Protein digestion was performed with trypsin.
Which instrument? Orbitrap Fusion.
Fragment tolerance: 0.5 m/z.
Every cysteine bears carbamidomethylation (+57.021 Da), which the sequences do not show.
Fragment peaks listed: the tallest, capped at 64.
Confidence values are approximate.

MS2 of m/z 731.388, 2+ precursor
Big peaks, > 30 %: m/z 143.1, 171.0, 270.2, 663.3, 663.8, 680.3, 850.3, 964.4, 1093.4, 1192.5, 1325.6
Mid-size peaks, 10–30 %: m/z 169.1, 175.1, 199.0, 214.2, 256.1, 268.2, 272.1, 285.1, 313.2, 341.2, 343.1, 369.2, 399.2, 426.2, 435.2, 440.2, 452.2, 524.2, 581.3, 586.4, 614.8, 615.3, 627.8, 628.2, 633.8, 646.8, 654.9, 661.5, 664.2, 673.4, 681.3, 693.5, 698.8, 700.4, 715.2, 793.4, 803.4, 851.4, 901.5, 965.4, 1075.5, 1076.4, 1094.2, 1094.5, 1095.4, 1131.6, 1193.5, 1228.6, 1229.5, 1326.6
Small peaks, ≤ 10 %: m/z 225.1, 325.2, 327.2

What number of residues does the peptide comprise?
It has 13 residues.

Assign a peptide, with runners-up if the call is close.
  VAVVENGIVENYR (confidence 99%)

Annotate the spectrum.
143.1 → a2
171.0 → b2
175.1 → y1
270.2 → b3
341.2 → a4
369.2 → b4
452.2 → y3
581.3 → y4
663.3 → y5-NH3
680.3 → y5
681.3 → y5 isotope
793.4 → y6
850.3 → y7
851.4 → y7 isotope
964.4 → y8
965.4 → y8 isotope
1075.5 → y9-H2O
1093.4 → y9
1192.5 → y10
1193.5 → y10 isotope

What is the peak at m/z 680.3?
You are looking at y5 at m/z 680.3, which corresponds to the last 5 residues (VENYR), charge 1+.

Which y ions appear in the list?
y1, y3, y4, y5, y6, y7, y8, y9 and y10.

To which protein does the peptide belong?
Glutamine--fructose-6-phosphate aminotransferase [isomerizing] (glmS, Q119B0), residues 95 to 107.

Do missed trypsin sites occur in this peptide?
None were missed.